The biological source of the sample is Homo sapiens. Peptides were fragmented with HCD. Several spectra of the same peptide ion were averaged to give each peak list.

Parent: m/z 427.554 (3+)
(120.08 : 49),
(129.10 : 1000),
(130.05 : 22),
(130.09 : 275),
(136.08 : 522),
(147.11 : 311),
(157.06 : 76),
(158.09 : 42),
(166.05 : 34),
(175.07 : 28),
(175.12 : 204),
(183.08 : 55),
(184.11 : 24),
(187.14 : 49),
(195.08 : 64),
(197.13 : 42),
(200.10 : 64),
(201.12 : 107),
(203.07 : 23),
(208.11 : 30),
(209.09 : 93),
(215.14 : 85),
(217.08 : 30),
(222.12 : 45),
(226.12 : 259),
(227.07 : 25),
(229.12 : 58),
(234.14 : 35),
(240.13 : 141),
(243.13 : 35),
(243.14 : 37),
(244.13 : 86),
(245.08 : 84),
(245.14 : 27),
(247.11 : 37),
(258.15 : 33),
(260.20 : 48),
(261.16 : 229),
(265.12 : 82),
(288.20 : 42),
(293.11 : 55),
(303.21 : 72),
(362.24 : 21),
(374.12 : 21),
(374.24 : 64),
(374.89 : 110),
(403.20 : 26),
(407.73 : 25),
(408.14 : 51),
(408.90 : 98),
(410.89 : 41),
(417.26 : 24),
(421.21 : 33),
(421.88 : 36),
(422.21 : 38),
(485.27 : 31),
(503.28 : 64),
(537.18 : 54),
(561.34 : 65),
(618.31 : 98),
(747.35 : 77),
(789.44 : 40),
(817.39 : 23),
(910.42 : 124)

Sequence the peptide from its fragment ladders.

For precursor m/z 427.554 and charge 3+: neutral mass 1279.640 Da.

y ladder, read from the C-terminal end, beginning with water plus a proton (19.018):
y1 147.11: +128.09 = K
y2 261.16: +114.05 = N
y3 374.24: +113.08 = L/I
y4 503.28: +129.04 = E
y5 618.31: +115.03 = D
y6 747.35: +129.04 = E
y7 910.42: +163.07 = Y
From the last y ion to the whole peptide (MH+): 370.23 = an open gap

These singly charged ions give only part of the sequence: <gap 370.23>YEDELNK. Leu and Ile weigh the same, so both are written L.

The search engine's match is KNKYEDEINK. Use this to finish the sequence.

370.23: KNK, 370.233 by calculation
Calculated mass 1279.641 Da; observed 1279.640 Da.

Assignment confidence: 99%
What each peak is: 129.10 y1-H2O; 136.08 Imm-Y; 147.11 y1; 130.09 y1-NH3; 226.12 b2-NH3; 261.16 y2; 910.42 y7; 618.31 y5; 244.13 y2-NH3; 747.35 y6; 503.28 y4; 374.24 y3; 537.18 YEDE internal; 408.14 YED internal; 422.21 precursor-NH3+++ isotope; 243.14 b2; 421.88 precursor-NH3+++; 421.21 KYE internal; 485.27 y4-H2O; 403.20 KYE-H2O internal; 374.12 EDE internal